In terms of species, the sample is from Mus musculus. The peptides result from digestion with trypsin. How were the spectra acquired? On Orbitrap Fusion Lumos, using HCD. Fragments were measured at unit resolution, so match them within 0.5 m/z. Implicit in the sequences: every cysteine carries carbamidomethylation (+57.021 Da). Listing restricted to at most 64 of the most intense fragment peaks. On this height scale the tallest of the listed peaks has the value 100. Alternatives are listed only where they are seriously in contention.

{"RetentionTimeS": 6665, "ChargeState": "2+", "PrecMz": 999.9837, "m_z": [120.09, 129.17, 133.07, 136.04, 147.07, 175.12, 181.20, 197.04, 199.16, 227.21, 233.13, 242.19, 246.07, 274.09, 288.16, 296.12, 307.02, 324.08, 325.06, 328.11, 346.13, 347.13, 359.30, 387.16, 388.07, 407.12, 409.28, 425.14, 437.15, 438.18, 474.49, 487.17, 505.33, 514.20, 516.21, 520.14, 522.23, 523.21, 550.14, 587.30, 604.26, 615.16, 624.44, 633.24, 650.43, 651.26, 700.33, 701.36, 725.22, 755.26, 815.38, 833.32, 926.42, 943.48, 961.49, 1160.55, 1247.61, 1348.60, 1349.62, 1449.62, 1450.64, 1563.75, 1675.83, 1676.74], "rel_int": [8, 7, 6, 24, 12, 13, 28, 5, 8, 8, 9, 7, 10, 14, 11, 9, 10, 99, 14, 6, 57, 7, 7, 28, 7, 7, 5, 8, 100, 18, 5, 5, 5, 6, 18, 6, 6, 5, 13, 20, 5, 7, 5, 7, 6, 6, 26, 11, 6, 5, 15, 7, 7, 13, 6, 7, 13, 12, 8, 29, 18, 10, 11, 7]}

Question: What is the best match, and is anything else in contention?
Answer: YCLITTSGCQDLAEVLR
Confidence in the match: confident
Also possible: none

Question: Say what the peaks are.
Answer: 175.12 y(1), 288.16 y(2), 387.16 y(3), 516.21 y(4), 587.30 y(5), 700.33 y(6), 815.38 y(7), 943.48 y(8), 1160.55 y(10), 1247.61 y(11), 624.44 y(11)²⁺, 1348.60 y(12), 1449.62 y(13), 725.22 y(13)²⁺, 1675.83 y(15), 324.08 b(2), 437.15 b(3), 550.14 b(4), 651.26 b(5), 926.42 y(8)-NH3, 307.02 b(2)-NH3, 633.24 b(5)-H2O, 296.12 a(2), 409.28 a(3), 522.23 a(4), 388.07 y(3) isotope, 438.18 b(3) isotope, 701.36 y(6) isotope, 1349.62 y(12) isotope, 1450.64 y(13) isotope, 1676.74 y(15) isotope

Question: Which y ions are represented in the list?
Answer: y1, y2, y3, y4, y5, y6, y7, y8, y10, y11, y12, y13 and y15.

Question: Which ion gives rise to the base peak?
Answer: The identity of the m/z 437.15 peak is b(3): the first 3 residues (YCL), charge 1+.

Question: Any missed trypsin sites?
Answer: The peptide contains none.

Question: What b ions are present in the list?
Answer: b2, b3, b4 and b5.